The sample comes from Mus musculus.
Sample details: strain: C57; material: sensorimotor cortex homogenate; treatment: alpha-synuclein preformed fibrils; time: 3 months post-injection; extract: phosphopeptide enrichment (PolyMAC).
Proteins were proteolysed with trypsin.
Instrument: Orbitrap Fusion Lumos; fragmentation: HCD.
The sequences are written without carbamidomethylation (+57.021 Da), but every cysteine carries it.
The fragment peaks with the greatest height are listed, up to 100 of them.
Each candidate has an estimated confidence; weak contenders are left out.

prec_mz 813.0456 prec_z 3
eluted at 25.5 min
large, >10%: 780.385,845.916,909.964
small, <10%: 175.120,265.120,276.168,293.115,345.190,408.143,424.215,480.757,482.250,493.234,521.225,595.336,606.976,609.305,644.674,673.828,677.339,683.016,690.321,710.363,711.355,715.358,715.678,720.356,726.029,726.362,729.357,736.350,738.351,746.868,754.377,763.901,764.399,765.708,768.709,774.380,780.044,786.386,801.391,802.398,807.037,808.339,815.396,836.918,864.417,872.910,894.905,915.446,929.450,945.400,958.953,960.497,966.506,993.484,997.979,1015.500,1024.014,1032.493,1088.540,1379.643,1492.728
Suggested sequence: YEDIKSKEEQELHDIHS(ph)TR
Confidence in the match: high, 98%
Not ruled out: none
Mods: phosphorylation on S17; Molecular formula: C100H158N29O40P; Theoretical neutral mass: 2436.0958 Da; Mass error: +7.8 ppm
What each peak is:
780.385	parent-98^3
845.916	y14-98^2
909.964	y15-98^2
408.143	b3
872.910	b14^2
1024.014	y17-98^2
710.363	y6-98
276.168	y2
595.336	y5-98
424.215	b7-17^2
265.120	a2
815.396	b13^2
482.250	y4-98
1032.493	b17-98^2
293.115	b2
802.398	y13-98^2
929.450	b15^2
493.234	a4
738.351	b12-17^2
480.757	y8-98^2
966.506	y16-98^2
521.225	b4
175.120	y1
1492.728	b12
997.979	b16^2
746.868	b12^2
960.497	y8-98
345.190	y3-98
945.400	y7
1088.540	y18-98^2
736.350	b6
958.953	y15^2
894.905	y14^2
690.321	b11^2
673.828	y11-98^2
1379.643	b11
1015.500	y16^2
808.339	y6
609.305	y10-98^2
715.678	y17^3
993.484	b8
807.037	parent-18^3